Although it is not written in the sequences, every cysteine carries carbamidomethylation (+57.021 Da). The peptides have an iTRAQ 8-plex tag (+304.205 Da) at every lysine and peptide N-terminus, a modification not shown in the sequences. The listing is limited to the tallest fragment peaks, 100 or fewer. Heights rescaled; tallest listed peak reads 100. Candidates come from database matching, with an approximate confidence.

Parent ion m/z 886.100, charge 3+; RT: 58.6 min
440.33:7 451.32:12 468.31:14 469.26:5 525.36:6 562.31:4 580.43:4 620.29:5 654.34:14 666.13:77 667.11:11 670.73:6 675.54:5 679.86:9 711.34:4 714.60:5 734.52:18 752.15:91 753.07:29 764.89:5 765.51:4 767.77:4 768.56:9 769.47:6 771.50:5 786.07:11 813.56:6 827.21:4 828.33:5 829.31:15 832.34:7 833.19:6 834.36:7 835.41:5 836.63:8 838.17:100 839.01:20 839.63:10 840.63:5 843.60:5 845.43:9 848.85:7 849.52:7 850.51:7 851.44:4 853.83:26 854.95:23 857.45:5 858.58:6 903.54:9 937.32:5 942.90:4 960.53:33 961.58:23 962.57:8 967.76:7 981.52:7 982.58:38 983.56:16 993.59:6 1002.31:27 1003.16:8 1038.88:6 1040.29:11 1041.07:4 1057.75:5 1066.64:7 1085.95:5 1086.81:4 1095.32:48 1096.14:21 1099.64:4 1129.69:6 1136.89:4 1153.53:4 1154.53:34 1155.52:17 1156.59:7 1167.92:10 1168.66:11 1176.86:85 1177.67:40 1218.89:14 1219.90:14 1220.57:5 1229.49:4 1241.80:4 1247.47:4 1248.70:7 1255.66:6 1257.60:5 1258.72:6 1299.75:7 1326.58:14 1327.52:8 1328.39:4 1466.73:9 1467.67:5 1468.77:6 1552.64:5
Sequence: YGEGGVDGDGDITRPENINAFR (very high)
Modifications: only the fixed ones; Theoretical neutral mass: 2655.2832 Da; From protein: Cap-specific mRNA (nucleoside-2'-O-)-methyltransferase 1 (Cmtr1, Q5U2Z5); Peptide ends: one end was not made by the enzyme
Marked peaks:
  838.17 y15 2+
  752.15 y13 2+
  666.13 y11 2+
  1095.32 y21 2+
  982.58 b7
  1154.53 b9
  960.53 y8
  1002.31 y19 2+
  961.58 y8 13C
  734.52 y6
  1155.52 b9 13C
  983.56 b7 13C
  1326.58 b11
  654.34 b3
  468.31 b1
  1167.92 b20 2+
  768.56 b5
  845.43 y7-H2O
  1327.52 b11 13C
  440.33 a1
  525.36 b2
  769.47 b5 13C
  620.29 y5
  469.26 b1 13C
  1241.80 b21 2+
  1099.64 y9-NH3

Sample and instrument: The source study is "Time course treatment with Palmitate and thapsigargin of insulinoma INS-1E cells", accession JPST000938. The sample was prepared from Rattus rattus. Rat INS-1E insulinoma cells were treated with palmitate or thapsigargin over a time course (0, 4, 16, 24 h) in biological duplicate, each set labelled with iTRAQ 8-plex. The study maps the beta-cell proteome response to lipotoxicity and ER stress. Sample conditions: material: INS-1E insulinoma cells; strain: INS-1E. The peptides come from proteins digested with trypsin. The instrument in this experiment was LTQ Orbitrap Velos; ions were fragmented by CID. Low-resolution MS/MS; allow 0.5 m/z on fragment masses.